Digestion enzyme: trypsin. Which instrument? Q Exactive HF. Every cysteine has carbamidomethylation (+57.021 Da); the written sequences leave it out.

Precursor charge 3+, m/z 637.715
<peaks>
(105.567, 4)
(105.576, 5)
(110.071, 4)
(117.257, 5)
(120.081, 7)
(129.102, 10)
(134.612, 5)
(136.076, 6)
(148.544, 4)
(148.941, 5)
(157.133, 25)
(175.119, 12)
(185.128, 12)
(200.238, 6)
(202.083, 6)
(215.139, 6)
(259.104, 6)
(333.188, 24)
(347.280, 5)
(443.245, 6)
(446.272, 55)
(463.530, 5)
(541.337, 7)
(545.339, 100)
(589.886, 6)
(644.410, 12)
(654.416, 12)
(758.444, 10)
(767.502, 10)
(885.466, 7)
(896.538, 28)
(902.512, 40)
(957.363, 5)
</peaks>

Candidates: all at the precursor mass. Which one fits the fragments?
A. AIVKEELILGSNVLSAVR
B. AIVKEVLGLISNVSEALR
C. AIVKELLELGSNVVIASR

Answer C: AIVKELLELGSNVVIASR. Matches (b and y ions) = 8 for A, 3 for B and 12 for C.

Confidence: 99%
Matched peaks: a2 (157.133), y1 (175.119), b2 (185.128), int SN (202.083), int GSN (259.104), y3 (333.188), y9-NH3(2+) (443.245), y4 (446.272), b5 (541.337), y5 (545.339), y6 (644.410), b6 (654.416), y7 (758.444), b7 (767.502), y9-NH3 (885.466), b8 (896.538), y9 (902.512)